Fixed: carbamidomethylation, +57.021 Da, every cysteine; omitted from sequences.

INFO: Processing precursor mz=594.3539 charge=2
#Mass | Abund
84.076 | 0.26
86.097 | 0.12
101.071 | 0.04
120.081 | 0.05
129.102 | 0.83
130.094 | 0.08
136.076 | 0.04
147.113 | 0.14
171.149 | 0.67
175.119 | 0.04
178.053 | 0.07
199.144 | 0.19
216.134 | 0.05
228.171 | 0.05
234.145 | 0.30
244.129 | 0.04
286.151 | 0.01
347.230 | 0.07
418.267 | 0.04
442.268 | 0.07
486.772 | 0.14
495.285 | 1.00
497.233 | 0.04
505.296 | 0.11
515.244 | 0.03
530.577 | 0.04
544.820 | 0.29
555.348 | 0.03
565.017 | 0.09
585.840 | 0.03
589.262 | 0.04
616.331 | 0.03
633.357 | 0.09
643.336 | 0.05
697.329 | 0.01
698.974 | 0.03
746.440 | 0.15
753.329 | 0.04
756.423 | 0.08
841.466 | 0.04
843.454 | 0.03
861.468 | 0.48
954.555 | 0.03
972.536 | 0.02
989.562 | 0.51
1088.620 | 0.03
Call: VVKDLQSAISK
Est. probability: 99%
Elemental formula: C52H94N14O17 | Calculated mass: 1186.6921 Da | Precursor mass error: +0.9 ppm | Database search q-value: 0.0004 | Precursor neutral mass: 1186.693 Da
Peak identities:
86.097 L/I immonium
101.071 Q immonium
129.102 y1-H2O
147.113 y1
171.149 a2
199.144 b2
216.134 y2-H2O
228.171 internal VK
234.145 y2
244.129 internal KD
347.230 y3
418.267 y4
442.268 b4
486.772 y9-NH3^2
495.285 y9^2
505.296 y5
544.820 y10^2
555.348 b5
585.840 precursor-NH3^2
616.331 y6-NH3
633.357 y6
746.440 y7
843.454 y8-H2O
861.468 y8
954.555 b9
972.536 y9-NH3
989.562 y9

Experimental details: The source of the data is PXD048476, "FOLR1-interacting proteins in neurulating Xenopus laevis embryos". The sample was taken from Xenopus laevis. Proteolysis: trypsin. Spectrometer: Q Exactive.